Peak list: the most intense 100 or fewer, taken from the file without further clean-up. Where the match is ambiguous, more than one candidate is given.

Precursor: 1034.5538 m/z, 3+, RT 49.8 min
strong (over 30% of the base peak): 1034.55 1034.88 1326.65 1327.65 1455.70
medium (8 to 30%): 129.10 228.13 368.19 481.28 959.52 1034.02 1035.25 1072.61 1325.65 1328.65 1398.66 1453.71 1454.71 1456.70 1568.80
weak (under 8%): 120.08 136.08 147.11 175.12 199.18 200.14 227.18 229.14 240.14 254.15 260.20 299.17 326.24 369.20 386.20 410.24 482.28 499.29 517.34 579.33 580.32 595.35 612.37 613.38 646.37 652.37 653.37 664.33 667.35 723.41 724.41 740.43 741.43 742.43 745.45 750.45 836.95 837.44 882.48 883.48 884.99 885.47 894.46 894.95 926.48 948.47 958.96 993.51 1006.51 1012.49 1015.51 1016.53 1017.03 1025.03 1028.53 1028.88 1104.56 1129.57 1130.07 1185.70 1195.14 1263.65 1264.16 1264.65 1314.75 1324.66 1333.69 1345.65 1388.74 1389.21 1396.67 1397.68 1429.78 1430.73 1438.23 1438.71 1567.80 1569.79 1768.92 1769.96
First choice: IIVSYHDFEKTPEIDELIDVVEKELK [99%]
Modified residues: none | Molecular formula: C142H225N31O46 | Calculated monoisotopic mass: 3100.6220 Da | Error: +5.7 ppm | Cleavages seen: 17 of 25 | Protein: 3-dehydroquinate dehydratase (aroD, Q6LXF7) | Position in protein: 111-136 | Measured neutral mass: 3100.640 Da | Order taken from the database: S4-Y5, D7-E9, K10-T11, E13-I14, I18-D19, K23-E24
Assigned peaks:
  120.08 immonium F
  129.10 y1-H2O
  136.08 immonium Y
  147.11 y1
  199.18 a2
  227.18 b2
  260.20 y2
  326.24 b3
  517.34 y4
  646.37 y5
  667.35 b11^2
  745.45 y6
  836.95 b14^2
  884.99 y15^2
  894.46 b15^2
  958.96 b16^2
  1006.51 b17-H2O^2
  1015.51 b17^2
  1028.88 p-NH3^3
  1034.55 p^3
  1034.88 p^3 iso1
  1072.61 y9
  1104.56 b9
  1129.57 b19^2
  1130.07 b19^2 iso1
  1185.70 y10
  1195.14 y20^2
  1263.65 y21^2
  1264.16 y21^2 iso1
  1264.65 y21^2 iso2
  1314.75 y11
  1333.69 b11
  1429.78 y12
  1430.73 b12
  1438.23 y24^2

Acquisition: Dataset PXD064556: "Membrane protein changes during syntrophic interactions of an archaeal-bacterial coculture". Species in the dataset: Nitratidesulfovibrio vulgaris str. Hildenborough and Methanococcus maripaludis S2. Experimental condition: treatment: monoculture; material: whole cells; medium: CCMA medium, anaerobic, 37 °C; time: stationary phase. Proteolytic enzyme: trypsin. Fragment spectra were generated by HCD and measured on Orbitrap Exploris 480.